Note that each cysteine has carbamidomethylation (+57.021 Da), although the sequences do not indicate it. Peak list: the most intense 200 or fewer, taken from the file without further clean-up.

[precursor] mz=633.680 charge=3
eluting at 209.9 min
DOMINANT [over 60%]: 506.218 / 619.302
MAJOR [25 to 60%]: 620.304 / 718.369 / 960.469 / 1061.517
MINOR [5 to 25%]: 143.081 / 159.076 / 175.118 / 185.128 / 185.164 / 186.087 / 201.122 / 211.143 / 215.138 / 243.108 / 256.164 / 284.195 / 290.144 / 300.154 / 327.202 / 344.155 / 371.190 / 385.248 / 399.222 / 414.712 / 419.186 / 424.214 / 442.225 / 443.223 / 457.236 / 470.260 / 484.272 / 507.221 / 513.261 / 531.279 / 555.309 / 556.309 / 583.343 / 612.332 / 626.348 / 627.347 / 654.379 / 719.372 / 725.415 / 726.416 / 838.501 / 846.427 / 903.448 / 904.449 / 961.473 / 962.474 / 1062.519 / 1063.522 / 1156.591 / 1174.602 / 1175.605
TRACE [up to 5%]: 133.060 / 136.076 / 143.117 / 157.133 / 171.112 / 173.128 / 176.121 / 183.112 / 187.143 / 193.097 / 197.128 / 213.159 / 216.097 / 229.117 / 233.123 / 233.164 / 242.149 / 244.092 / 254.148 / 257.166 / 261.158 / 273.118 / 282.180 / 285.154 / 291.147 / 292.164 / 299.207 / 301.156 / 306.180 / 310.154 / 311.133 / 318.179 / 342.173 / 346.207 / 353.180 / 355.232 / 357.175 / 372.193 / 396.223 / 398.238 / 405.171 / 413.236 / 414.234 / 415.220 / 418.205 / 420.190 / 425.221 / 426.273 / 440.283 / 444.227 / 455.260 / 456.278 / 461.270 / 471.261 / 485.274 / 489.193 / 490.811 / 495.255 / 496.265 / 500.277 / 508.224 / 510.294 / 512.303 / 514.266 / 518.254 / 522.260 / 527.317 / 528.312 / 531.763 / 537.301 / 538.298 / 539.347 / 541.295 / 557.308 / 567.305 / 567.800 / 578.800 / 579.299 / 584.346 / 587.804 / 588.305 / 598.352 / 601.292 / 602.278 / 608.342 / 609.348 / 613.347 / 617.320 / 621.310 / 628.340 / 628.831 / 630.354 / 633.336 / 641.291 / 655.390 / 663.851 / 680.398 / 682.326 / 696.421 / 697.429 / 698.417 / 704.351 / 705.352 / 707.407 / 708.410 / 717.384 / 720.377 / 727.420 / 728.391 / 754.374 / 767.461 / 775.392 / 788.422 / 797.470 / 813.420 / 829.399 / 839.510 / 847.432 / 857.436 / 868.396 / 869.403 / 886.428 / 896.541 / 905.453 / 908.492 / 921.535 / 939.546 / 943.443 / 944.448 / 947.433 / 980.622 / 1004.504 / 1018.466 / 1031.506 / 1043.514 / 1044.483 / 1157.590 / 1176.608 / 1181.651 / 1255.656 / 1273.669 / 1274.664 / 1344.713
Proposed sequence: AALADIAVLTGGQVISEDR (90%)
Mods: none; Chemical formula: C81H139N23O29; Monoisotopic mass: 1898.0109 Da; Bond coverage: 17 of 18; Observed mass: 1898.018 Da; Residues the ladder does not order: none
Ion assignments:
- y1, 175.118
- y2, 290.144
- y3, 419.186
- y4, 506.218
- y5, 619.302
- y5++, 310.154
- y6, 718.369
- y7, 846.427
- y8, 903.448
- y9, 960.469
- y10, 1061.517
- y11, 1174.602
- y11++, 587.804
- y12, 1273.669
- y13, 1344.713
- b2, 143.081
- b3, 256.164
- b4, 327.202
- b5, 442.225
- b6, 555.309
- b7, 626.348
- b8, 725.415
- b9, 838.501
- b10, 939.546
- b13, 1181.651
- y2-NH3, 273.118
- y4-NH3, 489.193
- y5-H2O, 601.292
- y5-NH3, 602.278
- y7-NH3, 829.399
- y7-H2O++, 414.712
- y8-NH3, 886.428
- y9-NH3, 943.443
- y10-H2O, 1043.514
- y10-NH3, 1044.483
- y10-H2O++, 522.260
- y11-H2O, 1156.591
- y11-H2O++, 578.800
- y12-H2O, 1255.656
- y13-H2O++, 663.851
- y16-H2O++, 813.420
- b5-H2O, 424.214
- b6-H2O, 537.301
- b7-H2O, 608.342
- b8-H2O, 707.407
- b10-H2O, 921.535
- a4, 299.207
- a5, 414.234
- a6, 527.317
- a7, 598.352
- int. AV-CO, 143.117
- int. AL-CO, 157.133
- int. TG, 159.076
- int. AV, 171.112
- int. IS-CO, 173.128
- int. IS-H2O, 183.112
- int. AL, 185.128
- int. VL-CO, 185.164
- int. GQ, 186.087
- int. LT-CO, 187.143
- int. LT-H2O, 197.128
- int. IS, 201.122
- int. VL, 213.159
- int. LT, 215.138
- int. TGG, 216.097
- int. DI, 229.117
- int. GGQ, 243.108
- int. IAV, 284.195
- int. GQV, 285.154
- int. LAD, 300.154
- int. GGQV, 342.173
- int. TGGQ, 344.155
- int. ALAD, 371.190
- int. GQVI, 398.238
- int. DIAV, 399.222
- int. LADI, 413.236
- y1 isotope, 176.121
- b3 isotope, 257.166
- y2 isotope, 291.147
- int. LAD isotope, 301.156
- int. ALAD isotope, 372.193
- y3 isotope, 420.190
- b5-H2O isotope, 425.221
- y4 isotope, 507.221
- y4 2nd isotope, 508.224
- b6 isotope, 556.309
- b6 2nd isotope, 557.308
- y11-H2O++ isotope, 579.299
- y11++ isotope, 588.305
- y5 isotope, 620.304
- y5 2nd isotope, 621.310
- b7 isotope, 627.347
- y6 isotope, 719.372
- y6 2nd isotope, 720.377
- b8 isotope, 726.416
- b8 2nd isotope, 727.420
- b9 isotope, 839.510
- y7 isotope, 847.432
- y8 isotope, 904.449
- y8 2nd isotope, 905.453
- y9-NH3 isotope, 944.448
- y9 isotope, 961.473
- y9 2nd isotope, 962.474
- y10 isotope, 1062.519
- y10 2nd isotope, 1063.522
- y11-H2O isotope, 1157.590
- y11 isotope, 1175.605
- y11 2nd isotope, 1176.608
- y12 isotope, 1274.664

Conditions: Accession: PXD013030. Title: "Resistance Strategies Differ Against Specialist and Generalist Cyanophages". Experimental condition: organism: Synechococcus; treatment: cyanophage infection. The protein sample was treated with trypsin for digestion. Spectra were acquired by HCD fragmentation; the instrument was Q Exactive.